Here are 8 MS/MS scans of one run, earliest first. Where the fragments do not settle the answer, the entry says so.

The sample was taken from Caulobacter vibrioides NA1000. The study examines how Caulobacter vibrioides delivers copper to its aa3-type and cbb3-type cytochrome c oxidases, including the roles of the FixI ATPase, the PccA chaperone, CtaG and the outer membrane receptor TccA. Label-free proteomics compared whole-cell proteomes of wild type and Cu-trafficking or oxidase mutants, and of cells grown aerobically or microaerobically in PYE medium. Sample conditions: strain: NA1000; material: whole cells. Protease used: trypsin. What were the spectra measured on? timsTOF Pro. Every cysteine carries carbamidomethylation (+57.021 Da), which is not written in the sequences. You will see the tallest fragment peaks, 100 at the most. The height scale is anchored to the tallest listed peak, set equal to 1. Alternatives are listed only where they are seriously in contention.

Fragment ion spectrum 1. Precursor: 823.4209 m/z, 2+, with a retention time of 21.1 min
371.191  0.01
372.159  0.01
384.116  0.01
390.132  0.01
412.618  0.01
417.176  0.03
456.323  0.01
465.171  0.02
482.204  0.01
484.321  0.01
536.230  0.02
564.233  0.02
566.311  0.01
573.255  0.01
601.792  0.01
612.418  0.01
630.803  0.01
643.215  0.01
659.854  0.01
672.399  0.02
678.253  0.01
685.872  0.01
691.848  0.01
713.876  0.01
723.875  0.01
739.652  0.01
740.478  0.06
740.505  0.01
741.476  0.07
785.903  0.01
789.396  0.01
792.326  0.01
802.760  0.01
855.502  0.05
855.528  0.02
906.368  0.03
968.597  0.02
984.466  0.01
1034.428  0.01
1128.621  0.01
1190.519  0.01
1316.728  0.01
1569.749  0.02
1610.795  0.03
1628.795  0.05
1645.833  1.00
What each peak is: 417.176 is b_4 | 456.323 is y_4 | 612.418 is y_5 | 678.253 is b_6 | 713.876 is y_12-H2O²⁺ | 740.478 is y_6 | 855.502 is y_7 | 906.368 is b_8 | 968.597 is y_8 | 1034.428 is b_9 | 1128.621 is y_9 | 1190.519 is b_10 | 1645.833 is precursor
Peptide: SNQSTCIN[Deamidated]QRPLVK, 90%
Precursor mass error: +1.1 ppm
Stretches of unproven order: S1-S4, P11-K14

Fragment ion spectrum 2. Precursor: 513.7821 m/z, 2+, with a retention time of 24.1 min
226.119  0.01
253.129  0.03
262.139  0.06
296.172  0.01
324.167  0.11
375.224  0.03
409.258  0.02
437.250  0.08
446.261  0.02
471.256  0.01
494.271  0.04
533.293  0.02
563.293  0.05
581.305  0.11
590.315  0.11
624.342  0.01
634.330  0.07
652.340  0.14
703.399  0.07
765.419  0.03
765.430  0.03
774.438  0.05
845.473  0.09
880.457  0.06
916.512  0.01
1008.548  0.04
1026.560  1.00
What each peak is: none
Peptide: no reliable match

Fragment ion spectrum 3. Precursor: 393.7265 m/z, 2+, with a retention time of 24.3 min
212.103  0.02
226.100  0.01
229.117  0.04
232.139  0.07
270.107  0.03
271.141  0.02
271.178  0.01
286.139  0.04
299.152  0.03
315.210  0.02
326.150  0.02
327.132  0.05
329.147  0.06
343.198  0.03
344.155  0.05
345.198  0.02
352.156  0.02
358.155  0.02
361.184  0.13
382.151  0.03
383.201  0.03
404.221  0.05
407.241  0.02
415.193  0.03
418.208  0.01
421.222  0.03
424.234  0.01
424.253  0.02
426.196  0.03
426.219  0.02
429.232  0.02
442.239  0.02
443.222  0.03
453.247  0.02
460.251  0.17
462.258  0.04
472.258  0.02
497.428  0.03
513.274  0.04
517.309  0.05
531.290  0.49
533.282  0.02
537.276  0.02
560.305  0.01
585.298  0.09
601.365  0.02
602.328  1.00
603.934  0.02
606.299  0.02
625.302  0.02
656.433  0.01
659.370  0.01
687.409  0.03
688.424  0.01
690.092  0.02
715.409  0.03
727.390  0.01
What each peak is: 229.117 is int(VE) | 232.139 is y_2 | 286.139 is int(VEG) | 344.155 is y_3-NH3 | 361.184 is y_3 | 442.239 is y_4-H2O | 443.222 is y_4-NH3 | 460.251 is y_4 | 513.274 is y_5-H2O | 531.290 is y_5 | 585.298 is y_6-NH3 | 602.328 is y_6 | 715.409 is y_7
Peptide: ALAAVEGR, 99%
Precursor mass error: -1.4 ppm
Stretches of unproven order: G7-R8

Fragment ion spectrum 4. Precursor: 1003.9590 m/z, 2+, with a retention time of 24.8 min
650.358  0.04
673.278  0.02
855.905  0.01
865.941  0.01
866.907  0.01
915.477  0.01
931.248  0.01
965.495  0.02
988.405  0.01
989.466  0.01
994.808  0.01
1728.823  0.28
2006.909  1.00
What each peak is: 650.358 is y_6 | 673.278 is b_6 | 855.905 is y_17-H2O²⁺ | 1728.823 is y_17 | 2006.909 is precursor
Peptide: YDPPAEGDKDGPN[Deamidated]GGYVVR, 50% / something else, 50%

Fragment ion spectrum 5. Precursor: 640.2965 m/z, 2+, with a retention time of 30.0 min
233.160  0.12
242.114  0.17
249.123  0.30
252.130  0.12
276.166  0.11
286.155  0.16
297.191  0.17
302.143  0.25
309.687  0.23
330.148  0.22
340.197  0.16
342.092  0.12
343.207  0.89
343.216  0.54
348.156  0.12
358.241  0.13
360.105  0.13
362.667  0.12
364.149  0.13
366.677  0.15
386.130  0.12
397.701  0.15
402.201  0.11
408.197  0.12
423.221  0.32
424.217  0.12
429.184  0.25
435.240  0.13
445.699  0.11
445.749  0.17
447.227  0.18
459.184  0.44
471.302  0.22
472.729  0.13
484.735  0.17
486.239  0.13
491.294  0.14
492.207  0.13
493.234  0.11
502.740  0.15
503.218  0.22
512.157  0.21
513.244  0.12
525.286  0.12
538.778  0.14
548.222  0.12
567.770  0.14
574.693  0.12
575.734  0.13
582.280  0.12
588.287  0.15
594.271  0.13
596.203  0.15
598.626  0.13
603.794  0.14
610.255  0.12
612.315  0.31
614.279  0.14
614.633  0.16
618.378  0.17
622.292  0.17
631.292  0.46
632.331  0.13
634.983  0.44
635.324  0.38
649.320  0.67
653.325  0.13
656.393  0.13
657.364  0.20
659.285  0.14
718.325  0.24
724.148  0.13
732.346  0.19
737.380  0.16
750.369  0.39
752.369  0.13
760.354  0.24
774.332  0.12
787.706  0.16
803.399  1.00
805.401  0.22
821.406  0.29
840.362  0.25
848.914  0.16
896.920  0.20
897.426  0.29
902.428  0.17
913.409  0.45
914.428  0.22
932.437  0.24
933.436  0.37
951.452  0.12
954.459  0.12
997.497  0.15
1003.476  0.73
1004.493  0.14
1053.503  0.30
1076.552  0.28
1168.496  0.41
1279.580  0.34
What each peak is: 249.123 is a_2 | 330.148 is b_3-H2O | 348.156 is b_3 | 366.677 is y_6²⁺ | 402.201 is y_7²⁺ | 423.221 is y_3 | 459.184 is b_4-H2O | 493.234 is y_9-H2O²⁺ | 503.218 is int(PEFE) | 631.292 is precursor-H2O²⁺ | 649.320 is y_5 | 803.399 is y_7 | 914.428 is y_8-H2O | 932.437 is y_8 | 1003.476 is y_9 | 1279.580 is precursor
Peptide: EFAEAT[Dehydrated]PEFEK, 50% / EFAE[Dehydrated]ATPEFEK, 35% / something else, 15%
The peaks do not settle the modification site.

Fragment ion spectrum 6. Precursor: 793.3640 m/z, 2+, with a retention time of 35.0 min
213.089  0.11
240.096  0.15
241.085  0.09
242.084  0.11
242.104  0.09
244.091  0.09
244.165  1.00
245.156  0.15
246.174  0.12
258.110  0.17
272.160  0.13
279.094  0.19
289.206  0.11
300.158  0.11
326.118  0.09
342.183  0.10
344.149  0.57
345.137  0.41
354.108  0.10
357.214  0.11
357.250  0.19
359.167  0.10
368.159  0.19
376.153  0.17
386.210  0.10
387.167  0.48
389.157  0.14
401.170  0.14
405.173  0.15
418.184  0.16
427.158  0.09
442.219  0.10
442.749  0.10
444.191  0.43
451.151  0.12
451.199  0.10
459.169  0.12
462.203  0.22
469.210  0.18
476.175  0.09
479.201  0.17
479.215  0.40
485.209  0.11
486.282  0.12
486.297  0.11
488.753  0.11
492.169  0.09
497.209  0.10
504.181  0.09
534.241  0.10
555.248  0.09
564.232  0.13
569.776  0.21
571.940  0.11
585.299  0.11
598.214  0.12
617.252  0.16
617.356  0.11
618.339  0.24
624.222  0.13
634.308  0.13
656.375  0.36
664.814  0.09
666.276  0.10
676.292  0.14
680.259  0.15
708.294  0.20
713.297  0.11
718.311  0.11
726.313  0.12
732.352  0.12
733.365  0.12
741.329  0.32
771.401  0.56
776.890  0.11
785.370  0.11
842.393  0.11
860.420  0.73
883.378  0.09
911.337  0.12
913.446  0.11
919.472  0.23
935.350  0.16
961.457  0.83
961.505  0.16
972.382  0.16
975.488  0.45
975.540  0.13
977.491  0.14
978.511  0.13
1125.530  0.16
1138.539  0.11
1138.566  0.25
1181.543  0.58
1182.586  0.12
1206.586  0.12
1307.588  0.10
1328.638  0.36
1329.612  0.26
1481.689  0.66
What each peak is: 240.096 is b_2-H2O | 241.085 is b_2-NH3 | 244.165 is y_2 | 258.110 is b_2 | 357.250 is y_3 | 368.159 is int(FGY) | 387.167 is b_3-H2O | 405.173 is b_3 | 444.191 is b_4-H2O | 462.203 is b_4 | 469.210 is int(FGYT) | 486.297 is y_4 | 664.814 is y_11²⁺ | 708.294 is b_6-H2O | 726.313 is b_6 | 842.393 is y_7-H2O | 860.420 is y_7 | 961.457 is y_8 | 1181.543 is y_10 | 1328.638 is y_11
Peptide: EQFGYTNEMQ[Deamidated]IPK, 90% / EQFGYTN[Deamidated]EMQIPK, 5%
The peaks do not settle the modification site.
Precursor mass error: +0.3 ppm
Stretches of unproven order: E1-Q2, N7-M9, P12-K13

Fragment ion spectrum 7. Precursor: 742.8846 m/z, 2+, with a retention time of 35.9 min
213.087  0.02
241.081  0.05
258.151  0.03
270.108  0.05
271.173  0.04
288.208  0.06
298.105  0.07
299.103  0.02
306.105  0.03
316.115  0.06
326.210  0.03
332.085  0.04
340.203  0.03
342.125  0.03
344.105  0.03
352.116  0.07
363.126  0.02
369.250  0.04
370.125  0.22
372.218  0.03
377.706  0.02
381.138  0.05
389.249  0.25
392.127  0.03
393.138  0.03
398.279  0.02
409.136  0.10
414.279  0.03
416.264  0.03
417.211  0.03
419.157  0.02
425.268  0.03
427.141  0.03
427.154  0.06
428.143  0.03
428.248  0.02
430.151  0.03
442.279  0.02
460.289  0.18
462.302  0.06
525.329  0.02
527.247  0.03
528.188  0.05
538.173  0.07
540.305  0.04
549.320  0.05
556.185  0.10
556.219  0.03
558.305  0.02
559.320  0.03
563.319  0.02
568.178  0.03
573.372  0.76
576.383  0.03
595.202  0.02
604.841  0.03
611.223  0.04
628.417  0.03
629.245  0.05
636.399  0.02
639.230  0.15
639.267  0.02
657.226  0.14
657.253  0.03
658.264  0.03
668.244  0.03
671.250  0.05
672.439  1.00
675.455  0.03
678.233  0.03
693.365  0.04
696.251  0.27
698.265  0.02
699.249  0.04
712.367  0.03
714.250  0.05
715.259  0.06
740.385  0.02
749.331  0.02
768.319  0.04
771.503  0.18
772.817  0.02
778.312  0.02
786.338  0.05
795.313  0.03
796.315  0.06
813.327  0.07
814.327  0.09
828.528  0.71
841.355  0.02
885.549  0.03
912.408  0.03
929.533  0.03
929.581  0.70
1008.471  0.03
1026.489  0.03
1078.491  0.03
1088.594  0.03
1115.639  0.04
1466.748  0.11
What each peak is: 213.087 is a_2 | 241.081 is b_2 | 271.173 is y_2-NH3 | 288.208 is y_2 | 298.105 is int(EEG-H2O) | 316.115 is int(EEG) | 342.125 is a_3 | 352.116 is b_3-H2O | 369.250 is int(GVVL) | 370.125 is b_3 | 372.218 is y_3-NH3 | 389.249 is y_3 | 409.136 is b_4-H2O | 427.141 is b_4 | 442.279 is y_4-H2O | 460.289 is y_4 | 538.173 is b_5-H2O | 549.320 is y_11-H2O²⁺ | 556.185 is b_5 | 573.372 is y_5 | 639.230 is b_6-H2O | 657.226 is b_6 | 672.439 is y_6 | 696.251 is b_7-H2O | 714.250 is b_7 | 771.503 is y_7 | 795.313 is b_8-H2O | 813.327 is b_8 | 828.528 is y_8 | 912.408 is b_9 | 929.581 is y_9 | 1078.491 is b_11-H2O | 1115.639 is y_11
Peptide: [Glu->pyro-Glu]-EEEGETGVVLATIR, 70% / something else, 30%

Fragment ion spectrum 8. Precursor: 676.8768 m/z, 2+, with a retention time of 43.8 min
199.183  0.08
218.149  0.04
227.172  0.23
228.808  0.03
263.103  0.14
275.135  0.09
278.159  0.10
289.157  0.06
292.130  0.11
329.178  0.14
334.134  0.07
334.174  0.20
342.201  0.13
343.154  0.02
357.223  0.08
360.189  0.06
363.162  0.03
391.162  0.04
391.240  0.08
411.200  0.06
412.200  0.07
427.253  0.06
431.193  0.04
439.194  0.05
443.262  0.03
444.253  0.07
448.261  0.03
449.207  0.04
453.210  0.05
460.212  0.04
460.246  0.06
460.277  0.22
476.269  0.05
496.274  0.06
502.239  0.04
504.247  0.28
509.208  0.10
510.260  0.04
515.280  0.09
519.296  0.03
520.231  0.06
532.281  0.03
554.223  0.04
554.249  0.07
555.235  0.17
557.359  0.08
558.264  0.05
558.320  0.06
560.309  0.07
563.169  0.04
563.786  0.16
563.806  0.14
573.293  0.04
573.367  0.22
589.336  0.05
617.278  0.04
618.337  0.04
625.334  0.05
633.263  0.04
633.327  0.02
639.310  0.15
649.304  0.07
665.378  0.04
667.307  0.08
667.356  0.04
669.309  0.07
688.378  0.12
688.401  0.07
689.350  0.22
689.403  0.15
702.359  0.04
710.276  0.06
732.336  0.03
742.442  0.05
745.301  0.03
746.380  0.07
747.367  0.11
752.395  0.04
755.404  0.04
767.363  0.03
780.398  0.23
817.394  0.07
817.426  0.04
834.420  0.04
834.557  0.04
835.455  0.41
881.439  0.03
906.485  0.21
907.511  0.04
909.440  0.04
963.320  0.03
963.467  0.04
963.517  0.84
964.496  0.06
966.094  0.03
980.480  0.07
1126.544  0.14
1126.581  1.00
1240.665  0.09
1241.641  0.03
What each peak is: 199.183 is a_2 | 218.149 is y_2 | 227.172 is b_2 | 263.103 is int(FD) | 292.130 is int(YGA) | 329.178 is y_3-H2O | 334.174 is int(IYG) | 342.201 is int(DIL) | 391.162 is int(GAFD) | 427.253 is int(ILEA) | 439.194 is int(YGAF) | 460.277 is y_4 | 563.786 is y_10²⁺ | 573.367 is y_5 | 665.378 is b_6 | 688.378 is y_6 | 752.395 is a_7 | 780.398 is b_7 | 835.455 is y_7 | 906.485 is y_8 | 963.517 is y_9 | 1126.581 is y_10
Peptide: IIYGAFDILEAK, 99%
Precursor mass error: +0.2 ppm
Stretches of unproven order: L9-E10, A11-K12